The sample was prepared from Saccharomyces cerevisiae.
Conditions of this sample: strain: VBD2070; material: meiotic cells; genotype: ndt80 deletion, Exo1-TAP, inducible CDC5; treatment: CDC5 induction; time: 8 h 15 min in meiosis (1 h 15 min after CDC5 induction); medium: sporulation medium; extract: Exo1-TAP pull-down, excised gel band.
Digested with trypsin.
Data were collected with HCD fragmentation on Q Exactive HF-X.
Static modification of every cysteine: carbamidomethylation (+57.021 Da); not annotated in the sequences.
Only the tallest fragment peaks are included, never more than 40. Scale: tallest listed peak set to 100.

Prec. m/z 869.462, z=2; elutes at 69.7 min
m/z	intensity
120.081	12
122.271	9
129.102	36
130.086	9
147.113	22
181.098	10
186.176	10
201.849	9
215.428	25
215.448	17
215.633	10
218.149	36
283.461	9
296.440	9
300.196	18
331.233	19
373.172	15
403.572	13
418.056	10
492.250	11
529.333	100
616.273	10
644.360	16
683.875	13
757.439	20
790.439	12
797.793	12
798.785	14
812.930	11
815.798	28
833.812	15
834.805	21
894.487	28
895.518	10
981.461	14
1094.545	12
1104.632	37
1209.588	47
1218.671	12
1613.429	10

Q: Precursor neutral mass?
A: Applying (m/z − 1.00728) × 2 yields 1736.909 Da.

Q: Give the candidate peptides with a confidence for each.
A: LSGDFNPLHIDPTLAK (99%)

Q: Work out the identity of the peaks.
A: imm F = 120.081 | y1-H2O = 129.102 | y1-NH3 = 130.086 | y1 = 147.113 | y2 = 218.149 | y3 = 331.233 | b4 = 373.172 | y5 = 529.333 | b6-H2O = 616.273 | y6 = 644.360 | y7 = 757.439 | y15^2 = 812.930 | y8 = 894.487 | b9 = 981.461 | b10 = 1094.545 | y10 = 1104.632 | b11 = 1209.588 | y11 = 1218.671

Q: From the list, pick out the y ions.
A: y1, y2, y3, y5, y6, y7, y8, y10, y11 and y15.

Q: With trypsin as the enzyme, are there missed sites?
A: Count: 0.